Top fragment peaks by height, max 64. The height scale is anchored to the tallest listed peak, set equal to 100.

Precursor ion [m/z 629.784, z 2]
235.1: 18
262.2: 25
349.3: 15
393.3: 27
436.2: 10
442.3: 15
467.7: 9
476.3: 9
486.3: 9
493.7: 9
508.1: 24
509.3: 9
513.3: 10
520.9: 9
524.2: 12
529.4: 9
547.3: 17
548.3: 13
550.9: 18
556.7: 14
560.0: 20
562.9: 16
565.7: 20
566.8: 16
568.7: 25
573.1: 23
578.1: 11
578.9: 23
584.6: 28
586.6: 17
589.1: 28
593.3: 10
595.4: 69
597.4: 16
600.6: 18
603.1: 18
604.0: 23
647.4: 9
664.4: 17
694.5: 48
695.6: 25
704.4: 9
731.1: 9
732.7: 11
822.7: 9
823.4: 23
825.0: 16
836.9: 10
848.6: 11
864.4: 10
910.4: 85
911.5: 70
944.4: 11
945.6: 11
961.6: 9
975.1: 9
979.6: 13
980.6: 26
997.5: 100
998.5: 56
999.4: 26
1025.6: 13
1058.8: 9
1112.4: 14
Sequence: NFSSEVSDM[Oxidation]VK
Assignment confidence: almost certain
Molecular formula: C52H83N13O21S; Calculated mass: 1257.5547 Da; Share of listed intensity explained: 44%; Bond coverage: 9 of 10; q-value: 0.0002; From protein: Dynein axonemal heavy chain 8 (DNAH8, A0A8V0ZII5); Residues: 2823-2833; Neutral mass: 1257.553 Da
Assigned peaks: 997.5 y9 | 910.4 y8 | 595.4 y5 | 998.5 y9 iso1 | 694.5 y6 | 393.3 y3 | 262.2 b2 | 695.6 y6 iso1 | 508.1 y4 | 823.4 y7 | 573.1 y10++ | 547.3 b5-H2O | 664.4 b6 | 349.3 b3 | 1112.4 b10 | 436.2 b4 | 647.4 b6-NH3

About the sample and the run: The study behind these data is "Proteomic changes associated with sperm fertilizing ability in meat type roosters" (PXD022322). Sample origin: Gallus gallus. Conditions of this sample: material: spermatozoa. Enzymatic digestion was performed using trypsin. Instrument = LTQ Orbitrap Velos. Fragment tolerance: 0.5 m/z.